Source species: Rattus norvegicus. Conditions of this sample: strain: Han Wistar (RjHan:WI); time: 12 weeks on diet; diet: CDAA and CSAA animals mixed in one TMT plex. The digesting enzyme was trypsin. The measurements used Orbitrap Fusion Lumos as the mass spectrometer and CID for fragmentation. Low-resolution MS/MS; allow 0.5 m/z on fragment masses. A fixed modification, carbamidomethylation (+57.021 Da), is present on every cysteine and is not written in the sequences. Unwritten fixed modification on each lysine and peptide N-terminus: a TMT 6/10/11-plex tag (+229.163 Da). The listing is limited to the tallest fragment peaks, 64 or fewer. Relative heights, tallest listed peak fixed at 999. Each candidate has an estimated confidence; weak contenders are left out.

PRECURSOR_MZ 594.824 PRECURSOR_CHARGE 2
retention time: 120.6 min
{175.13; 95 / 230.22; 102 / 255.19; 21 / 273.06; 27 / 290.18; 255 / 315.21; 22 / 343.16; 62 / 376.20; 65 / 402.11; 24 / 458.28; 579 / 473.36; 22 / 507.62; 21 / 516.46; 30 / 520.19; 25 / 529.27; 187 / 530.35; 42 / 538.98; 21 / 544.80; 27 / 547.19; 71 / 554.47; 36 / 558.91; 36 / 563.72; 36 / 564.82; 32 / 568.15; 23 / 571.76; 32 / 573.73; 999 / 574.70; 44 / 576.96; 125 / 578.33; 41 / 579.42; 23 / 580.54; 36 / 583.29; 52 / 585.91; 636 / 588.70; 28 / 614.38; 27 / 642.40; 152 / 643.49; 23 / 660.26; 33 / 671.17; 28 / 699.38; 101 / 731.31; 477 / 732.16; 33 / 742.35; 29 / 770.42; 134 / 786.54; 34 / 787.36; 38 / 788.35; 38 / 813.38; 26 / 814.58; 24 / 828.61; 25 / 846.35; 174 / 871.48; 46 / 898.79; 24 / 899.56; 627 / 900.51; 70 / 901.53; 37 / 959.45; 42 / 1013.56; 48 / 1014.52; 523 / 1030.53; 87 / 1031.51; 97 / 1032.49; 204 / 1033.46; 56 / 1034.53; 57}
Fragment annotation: 175.13: y1, 273.06: y2-NH3, 290.18: y2, 315.21: a1, 343.16: b1, 402.11: y3-NH3, 458.28: b2, 529.27: b3, 530.35: b3 M+1, 547.19: y5, 585.91: p-H2O^2, 614.38: a4, 642.40: b4, 643.49: b4 M+1, 660.26: y6, 699.38: b5, 731.31: y7, 732.16: y7 M+1, 770.42: b6, 846.35: y8, 871.48: a7, 899.56: b7, 900.51: b7 M+1, 1014.52: b8
Sequence: LDALGAEDR
Posterior probability: 0.99
Modified residues: only the fixed ones; Intensity explained: 61%; Bonds covered: 8 of 8; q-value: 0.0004; Precursor neutral mass: 1187.633 Da